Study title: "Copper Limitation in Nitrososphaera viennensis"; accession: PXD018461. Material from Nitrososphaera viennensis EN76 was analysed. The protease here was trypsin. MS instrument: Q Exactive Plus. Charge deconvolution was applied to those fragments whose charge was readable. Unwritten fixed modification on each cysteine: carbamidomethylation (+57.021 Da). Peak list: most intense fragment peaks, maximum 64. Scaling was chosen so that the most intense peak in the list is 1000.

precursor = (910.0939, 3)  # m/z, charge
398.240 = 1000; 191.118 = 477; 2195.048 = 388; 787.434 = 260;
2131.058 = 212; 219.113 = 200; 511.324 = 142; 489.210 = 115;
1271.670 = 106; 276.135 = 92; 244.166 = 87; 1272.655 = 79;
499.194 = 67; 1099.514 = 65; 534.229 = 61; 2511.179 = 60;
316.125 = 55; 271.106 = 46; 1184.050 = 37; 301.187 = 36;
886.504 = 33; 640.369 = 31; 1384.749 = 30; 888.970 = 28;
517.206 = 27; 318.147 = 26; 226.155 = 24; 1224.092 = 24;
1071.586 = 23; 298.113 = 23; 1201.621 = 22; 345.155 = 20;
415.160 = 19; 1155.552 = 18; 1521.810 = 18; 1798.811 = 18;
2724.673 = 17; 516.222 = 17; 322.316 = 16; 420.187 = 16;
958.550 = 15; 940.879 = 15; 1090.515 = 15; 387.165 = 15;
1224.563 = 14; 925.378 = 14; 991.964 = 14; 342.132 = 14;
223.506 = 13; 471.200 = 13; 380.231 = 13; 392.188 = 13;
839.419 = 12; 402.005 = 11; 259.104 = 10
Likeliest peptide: AFGSGNPDEM(+15.99)ANHLAENAVFEIPGPK (confidence 99%)
Mods: oxidation on M10
Formula: C119H178N32O40S
Calculated mass: 2727.2599 Da
Mass error: -0.0 ppm
Intensity explained: 80%
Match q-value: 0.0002
Protein's organism: Nitrososphaera viennensis
Neutral mass: 2727.260 Da
Order not shown by the fragments: A1-F2, S4-G5, P7-N12, A15-E16, N17-A18, P25-K26
Interpreted peaks: a2 191.118 | b2 219.113 | y2-H2O 226.155 | y2 244.166 | internal SGN 259.104 | b3 276.135 | y3 301.187 | internal GSGN 316.125 | internal PDE 342.132 | b4-H2O 345.155 | y4-H2O 380.231 | y4 398.240 | b5 420.187 | y5 511.324 | b6-H2O 516.222 | b6-NH3 517.206 | b6 534.229 | y6 640.369 | y7 787.434 | y8 886.504 | y10 1071.586 | y12 1271.670 | y13 1384.749 | y14 1521.810 | y20-CH4SO 2131.058 | y20 2195.048